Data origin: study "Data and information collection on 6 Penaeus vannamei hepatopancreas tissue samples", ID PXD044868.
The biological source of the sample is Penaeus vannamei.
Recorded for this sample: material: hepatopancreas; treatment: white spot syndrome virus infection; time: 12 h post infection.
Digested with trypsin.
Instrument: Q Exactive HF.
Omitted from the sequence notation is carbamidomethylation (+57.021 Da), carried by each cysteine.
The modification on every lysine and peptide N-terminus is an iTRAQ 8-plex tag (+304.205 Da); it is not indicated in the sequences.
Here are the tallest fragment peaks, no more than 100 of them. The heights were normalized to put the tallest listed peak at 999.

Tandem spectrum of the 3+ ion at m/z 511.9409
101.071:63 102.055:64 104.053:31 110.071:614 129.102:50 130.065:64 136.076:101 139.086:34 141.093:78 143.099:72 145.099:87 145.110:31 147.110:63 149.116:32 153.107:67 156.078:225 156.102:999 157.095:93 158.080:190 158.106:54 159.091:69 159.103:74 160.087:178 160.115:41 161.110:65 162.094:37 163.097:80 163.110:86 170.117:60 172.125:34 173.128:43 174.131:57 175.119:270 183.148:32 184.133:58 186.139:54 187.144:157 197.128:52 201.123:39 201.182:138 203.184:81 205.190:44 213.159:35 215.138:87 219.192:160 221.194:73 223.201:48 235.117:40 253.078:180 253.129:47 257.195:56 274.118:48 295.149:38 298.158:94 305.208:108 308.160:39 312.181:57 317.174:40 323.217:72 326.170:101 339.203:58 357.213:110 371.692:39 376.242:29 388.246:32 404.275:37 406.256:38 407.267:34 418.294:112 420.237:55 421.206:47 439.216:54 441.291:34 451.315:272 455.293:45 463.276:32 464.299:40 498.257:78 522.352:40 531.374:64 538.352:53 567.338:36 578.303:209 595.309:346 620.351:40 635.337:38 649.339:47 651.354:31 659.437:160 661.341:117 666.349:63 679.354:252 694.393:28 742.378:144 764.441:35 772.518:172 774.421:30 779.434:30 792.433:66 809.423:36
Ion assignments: 175.119 y1 +R, 312.181 y2 +H, 498.257 y3 +W, 595.309 y4 +P, 298.158 y4++, 742.378 y5 +F, 371.692 y5++, 406.256 b1 +T, 463.276 b2 +G, 578.303 b3 +D, 679.354 b4 +T, 792.433 b5 +I, 295.149 y2-NH3, 661.341 b4-H2O, 774.421 b5-H2O, 764.441 a5, 110.071 imm H, 159.091 imm W
Putative peptide: TGDTIFPWHR, 99%
PTMs: only the fixed ones | Elemental formula: C64[13C]7H104N19[15N]O18 | Theoretical neutral mass: 1532.8043 Da | Mass error: -2.2 ppm | Bonds covered: 9 of 9 | Protein: Serine/threonine-protein phosphatase 4 regulatory subunit 2 (C7M84_024161, A0A423U1X0) | Residues: 23-32 | Organism: Penaeus vannamei | Measured neutral mass: 1532.801 Da | Residues whose order the peaks leave open: none